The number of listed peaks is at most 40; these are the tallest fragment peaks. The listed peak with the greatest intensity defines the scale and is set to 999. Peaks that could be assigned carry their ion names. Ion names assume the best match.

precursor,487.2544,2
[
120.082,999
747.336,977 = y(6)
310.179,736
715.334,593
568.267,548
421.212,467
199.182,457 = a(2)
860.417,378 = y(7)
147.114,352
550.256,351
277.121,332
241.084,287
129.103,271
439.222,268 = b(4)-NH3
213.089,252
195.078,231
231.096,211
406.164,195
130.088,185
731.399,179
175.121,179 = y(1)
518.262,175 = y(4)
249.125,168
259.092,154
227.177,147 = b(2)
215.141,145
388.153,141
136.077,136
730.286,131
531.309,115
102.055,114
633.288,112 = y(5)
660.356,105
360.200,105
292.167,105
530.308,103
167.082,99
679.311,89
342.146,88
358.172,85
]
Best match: ILNDVQ(+0.98)DR 0.95
Matched intensity: 25% | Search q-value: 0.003 | Observed mass: 972.494 Da

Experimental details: Organism of origin: Homo sapiens. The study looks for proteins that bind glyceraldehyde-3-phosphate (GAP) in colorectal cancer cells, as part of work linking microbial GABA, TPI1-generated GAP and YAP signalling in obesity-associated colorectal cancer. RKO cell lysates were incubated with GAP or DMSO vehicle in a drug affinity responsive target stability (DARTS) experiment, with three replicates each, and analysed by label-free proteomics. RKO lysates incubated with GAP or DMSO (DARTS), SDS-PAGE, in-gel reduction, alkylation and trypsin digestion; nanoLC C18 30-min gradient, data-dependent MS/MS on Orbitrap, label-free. Recorded for this sample: strain: RKO; material: cell lysate; health: colorectal cancer; treatment: glyceraldehyde 3-phosphate. Proteins were digested with trypsin. Peptides were fragmented with HCD and the spectra were recorded on Orbitrap Fusion Lumos.